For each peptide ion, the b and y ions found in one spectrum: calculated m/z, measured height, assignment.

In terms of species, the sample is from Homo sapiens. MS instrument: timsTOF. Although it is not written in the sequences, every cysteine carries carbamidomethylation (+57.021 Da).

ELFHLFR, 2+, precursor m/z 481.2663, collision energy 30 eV
322.187[480] "y2", 435.271[585] "y3", 527.261[1000] "b4", 572.330[659] "y4",
719.399[675] "y5", 832.483[569] "y6"

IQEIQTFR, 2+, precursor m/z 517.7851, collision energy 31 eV
242.150[234] "b2", 322.187[135] "y2", 371.193[58] "b3", 423.235[91] "y3",
551.294[247] "y4", 612.335[159] "b5", 664.378[106] "y5", 793.420[1000] "y6",
921.479[135] "y7"

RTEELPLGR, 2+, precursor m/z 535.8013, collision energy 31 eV
442.277[1000] "y4", 516.241[671] "b4", 555.361[350] "y5", 629.325[757] "b5",
684.404[986] "y6", 813.446[186] "y7", 839.462[800] "b7", 896.484[200] "b8",
914.494[550] "y8"

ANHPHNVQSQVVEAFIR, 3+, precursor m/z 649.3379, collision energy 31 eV
288.203[322] "y2", 323.146[375] "b3", 336.154[450] "b6^2", 385.688[123] "b7^2",
449.718[427] "b8^2", 493.234[597] "b9^2", 506.309[474] "y4", 557.258[625] "b5",
557.263[877] "b10^2", 606.797[455] "b11^2", 635.351[583] "y5", 671.301[242] "b6",
695.378[483] "y12^2", 734.420[1000] "y6", 770.369[393] "b7", 833.488[90] "y7",
898.428[261] "b8", 961.547[322] "y8", 985.460[375] "b9", 1048.579[232] "y9",
1113.518[251] "b10", 1176.637[360] "y10"